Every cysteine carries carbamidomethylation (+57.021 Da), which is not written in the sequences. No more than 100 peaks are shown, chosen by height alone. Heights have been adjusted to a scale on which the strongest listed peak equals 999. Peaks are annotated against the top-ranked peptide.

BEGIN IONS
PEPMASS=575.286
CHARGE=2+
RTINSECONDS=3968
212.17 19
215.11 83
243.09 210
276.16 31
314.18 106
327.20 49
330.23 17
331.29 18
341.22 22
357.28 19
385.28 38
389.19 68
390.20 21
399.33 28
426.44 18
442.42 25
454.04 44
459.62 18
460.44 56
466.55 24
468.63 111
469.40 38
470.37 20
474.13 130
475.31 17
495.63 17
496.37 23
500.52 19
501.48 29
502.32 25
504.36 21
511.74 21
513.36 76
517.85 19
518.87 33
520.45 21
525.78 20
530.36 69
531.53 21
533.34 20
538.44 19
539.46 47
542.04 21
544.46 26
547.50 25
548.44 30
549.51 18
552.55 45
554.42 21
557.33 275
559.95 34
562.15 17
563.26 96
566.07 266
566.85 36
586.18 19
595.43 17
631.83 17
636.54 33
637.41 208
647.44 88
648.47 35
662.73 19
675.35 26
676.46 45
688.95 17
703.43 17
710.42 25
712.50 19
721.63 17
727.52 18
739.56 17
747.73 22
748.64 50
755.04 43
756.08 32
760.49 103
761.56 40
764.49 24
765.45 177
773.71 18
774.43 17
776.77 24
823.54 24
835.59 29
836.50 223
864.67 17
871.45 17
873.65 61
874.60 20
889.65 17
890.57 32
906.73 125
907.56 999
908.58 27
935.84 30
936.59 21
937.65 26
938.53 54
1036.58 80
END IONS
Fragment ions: 215.11 a2 | 243.09 b2 | 314.18 b3 | 327.20 y3 | 385.28 b4 | 474.13 y4 | 475.31 y4 isotope | 496.37 b5-17 | 513.36 b5 | 518.87 y9(2+) | 637.41 y5 | 676.46 b6 | 765.45 y6 | 823.54 b7 | 836.50 y7 | 890.57 y8-17 | 907.56 y8 | 908.58 y8 isotope | 938.53 b8 | 1036.58 y9
Call: IEAAQYFDGK[Label:13C(6)15N(2)], very high, 99%
PTMs: a heavy SILAC label on K10
Theoretical neutral mass: 1148.5593 Da
Backbone bonds with an ion: 8 of 9
Organism: Staphylococcus aureus
Order not fixed by the main ion series: G9-K10

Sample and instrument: The sample was obtained from Staphylococcus aureus subsp. aureus str. Newman. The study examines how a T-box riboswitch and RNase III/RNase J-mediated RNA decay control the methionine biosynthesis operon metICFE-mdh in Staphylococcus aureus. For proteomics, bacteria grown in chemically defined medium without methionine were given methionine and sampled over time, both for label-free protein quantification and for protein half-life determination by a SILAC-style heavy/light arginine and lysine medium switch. The sample was digested using trypsin. Fragmentation type: CID. Fragments were measured at unit resolution, so match them within 0.5 m/z.